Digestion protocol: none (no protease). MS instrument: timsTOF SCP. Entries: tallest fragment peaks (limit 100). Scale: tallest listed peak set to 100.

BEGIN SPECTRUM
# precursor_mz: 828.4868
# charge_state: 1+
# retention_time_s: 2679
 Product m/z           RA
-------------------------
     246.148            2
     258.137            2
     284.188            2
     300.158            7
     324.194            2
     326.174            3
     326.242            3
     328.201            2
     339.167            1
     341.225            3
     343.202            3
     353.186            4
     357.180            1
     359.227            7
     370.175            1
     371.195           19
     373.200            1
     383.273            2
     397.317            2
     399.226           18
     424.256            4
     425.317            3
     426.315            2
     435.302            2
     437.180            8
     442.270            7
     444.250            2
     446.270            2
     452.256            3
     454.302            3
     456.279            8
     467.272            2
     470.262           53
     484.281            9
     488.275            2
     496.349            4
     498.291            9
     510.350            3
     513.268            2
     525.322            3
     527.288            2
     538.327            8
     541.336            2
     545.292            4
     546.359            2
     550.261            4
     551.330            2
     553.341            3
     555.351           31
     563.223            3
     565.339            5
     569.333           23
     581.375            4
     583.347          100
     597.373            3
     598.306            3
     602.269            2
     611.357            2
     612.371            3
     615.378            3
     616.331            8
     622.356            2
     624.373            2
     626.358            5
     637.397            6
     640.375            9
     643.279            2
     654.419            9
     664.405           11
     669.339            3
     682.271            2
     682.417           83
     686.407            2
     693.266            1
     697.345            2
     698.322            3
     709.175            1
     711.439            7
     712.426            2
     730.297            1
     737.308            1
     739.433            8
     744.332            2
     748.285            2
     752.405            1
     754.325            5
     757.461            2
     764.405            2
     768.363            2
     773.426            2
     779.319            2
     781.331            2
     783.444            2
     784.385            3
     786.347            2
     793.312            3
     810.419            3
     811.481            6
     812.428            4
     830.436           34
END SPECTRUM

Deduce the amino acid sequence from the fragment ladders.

At charge 1+, a precursor m/z of 828.4868 gives a neutral mass of 827.480 Da.

y series, read from the C-terminus, beginning at water plus a proton (19.018):
y(n) 246.148: +227.130 = a gap (could be A + R, or L/I + N, or Q + V, in either order)
y(n) 359.227: +113.079 = L/I
y(n) 488.275: +129.048 = E
y(n) 545.292: +57.017 = G
y(n) 616.331: +71.039 = A
MH+ minus the last y ion: 212.16 = a gap (could be L/I + V, in either order)

Stepping through the b ions from the N-terminus, beginning from a proton (1.007):
b(n) 284.188: +283.181 = unidentified residues
b(n) 341.225: +57.037 = G
b(n) 470.262: +129.037 = E
b(n) 583.347: +113.085 = L/I
b(n) 682.417: +99.070 = V
b(n) 739.433: +57.016 = G
The last b ion falls 71.04 short of MH+ minus water, which corresponds to A

Reading, N- to C-terminus: [212.16 Da]AGELVGA (unresolved stretches are given as masses). Any L could be I.

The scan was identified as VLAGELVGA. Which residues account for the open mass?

212.16 = VL (calculated 212.152)
Calculated mass 827.475 Da; observed 827.480 Da.

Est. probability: 0.99
Ion assignments:
246.15	y3
284.19	b3
300.16	internal-GEL
341.23	b4
359.23	y4
371.20	internal-LAGE
399.23	internal-GELV
442.27	a5
452.26	b5-H2O
470.26	b5
488.28	y5
527.29	y6-H2O
545.29	y6
555.35	a6
565.34	b6-H2O
583.35	b6
598.31	y7-H2O
616.33	y7
654.42	a7
664.41	b7-H2O
682.42	b7
711.44	a8
739.43	b8
811.48	p-NH3